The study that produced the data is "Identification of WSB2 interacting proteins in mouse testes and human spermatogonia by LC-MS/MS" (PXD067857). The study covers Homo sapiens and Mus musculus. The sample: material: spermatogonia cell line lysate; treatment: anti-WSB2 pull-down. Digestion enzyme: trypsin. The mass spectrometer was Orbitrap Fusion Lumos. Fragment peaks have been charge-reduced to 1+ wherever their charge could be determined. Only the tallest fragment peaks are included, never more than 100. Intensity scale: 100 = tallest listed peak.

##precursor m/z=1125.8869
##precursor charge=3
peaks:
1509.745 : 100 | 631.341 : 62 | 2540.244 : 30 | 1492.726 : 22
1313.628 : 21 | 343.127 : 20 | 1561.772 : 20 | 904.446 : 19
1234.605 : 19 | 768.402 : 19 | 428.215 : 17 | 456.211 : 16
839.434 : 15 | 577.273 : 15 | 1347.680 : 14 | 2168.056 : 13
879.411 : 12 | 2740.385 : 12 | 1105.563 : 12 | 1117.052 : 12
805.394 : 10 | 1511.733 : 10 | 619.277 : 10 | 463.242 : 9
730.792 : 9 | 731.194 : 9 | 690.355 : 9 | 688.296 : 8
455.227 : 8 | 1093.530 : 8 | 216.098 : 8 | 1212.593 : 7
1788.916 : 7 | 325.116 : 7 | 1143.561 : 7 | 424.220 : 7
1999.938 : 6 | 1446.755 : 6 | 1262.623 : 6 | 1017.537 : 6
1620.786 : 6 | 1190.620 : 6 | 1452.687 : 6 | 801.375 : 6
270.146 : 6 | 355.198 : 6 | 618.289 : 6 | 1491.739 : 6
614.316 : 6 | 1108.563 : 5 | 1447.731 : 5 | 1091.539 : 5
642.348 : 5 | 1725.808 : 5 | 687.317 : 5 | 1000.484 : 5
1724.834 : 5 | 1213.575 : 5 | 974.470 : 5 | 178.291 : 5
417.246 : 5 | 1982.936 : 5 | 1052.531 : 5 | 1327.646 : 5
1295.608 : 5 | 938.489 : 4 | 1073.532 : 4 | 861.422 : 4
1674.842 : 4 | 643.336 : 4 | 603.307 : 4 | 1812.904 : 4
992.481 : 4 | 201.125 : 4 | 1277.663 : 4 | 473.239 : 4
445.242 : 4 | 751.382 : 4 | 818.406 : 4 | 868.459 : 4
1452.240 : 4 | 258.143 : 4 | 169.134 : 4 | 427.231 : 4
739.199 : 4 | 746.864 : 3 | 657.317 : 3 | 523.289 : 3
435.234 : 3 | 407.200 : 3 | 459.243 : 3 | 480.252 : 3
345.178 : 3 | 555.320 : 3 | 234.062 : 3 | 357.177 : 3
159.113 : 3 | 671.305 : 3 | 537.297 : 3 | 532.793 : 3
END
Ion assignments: y6 = 631.341, y7 +H = 768.402, y8 +A = 839.434, y9 +V = 938.489, y10 +N = 1052.531, y11 +C[+57.0215] = 1212.593, y12 +T = 1313.628, y12++ = 657.317, y14 +PV = 1509.745, y16 +SQ = 1724.834, y19 +TSS = 1999.938, y19++ = 1000.484, y21++ +SV = 1093.530, y27 = 2740.385, y28++ +Y = 1452.240, b2 +QS = 216.098, b5 +SGL = 473.239, b8 +YS[-18.0106]L = 818.406, b10 +SS = 992.481, b11 +V = 1091.539, b12 +V = 1190.620, y3-NH3 = 345.178, y4-H2O = 445.242, y6-NH3 = 614.316, y7-NH3 = 751.382, y12-H2O = 1295.608, y14-H2O = 1491.739, y14-NH3 = 1492.726, y14-NH3++ = 746.864, y15-NH3 = 1620.786, y19-NH3 = 1982.936, y21-H2O = 2168.056, y25-H2O = 2540.244, y26-NH3++ = 1327.646, b4-NH3 = 343.127, b5-H2O = 455.227, b5-NH3 = 456.211, b6-H2O = 618.289, b6-NH3 = 619.277, b7-H2O = 687.317, b7-NH3 = 688.296, b8-NH3 = 801.375, b10-H2O = 974.470, b11-H2O = 1073.532, internal LS = 201.125, internal SGL = 258.143, internal S[-18.0106]LS = 270.146, internal S[-18.0106]LSS = 357.177
Best hit: QSSGLYS[-18.0106]LSSVVSVTSSSQPVTC[+57.0215]NVAHPATNTK
Confidence in the match: 0.90
Modified residues: dehydration on S7 and carbamidomethylation on C23; Elemental formula: C142H231N41O52S; Monoisotopic mass: 3374.6412 Da; Explained intensity: 59%; Measured neutral mass: 3374.639 Da; Residues the ladder does not order: Q1-S2, S3-L5, S7-L8, S13-V14, T15-S17, S18-Q19, P20-V21, P28-K33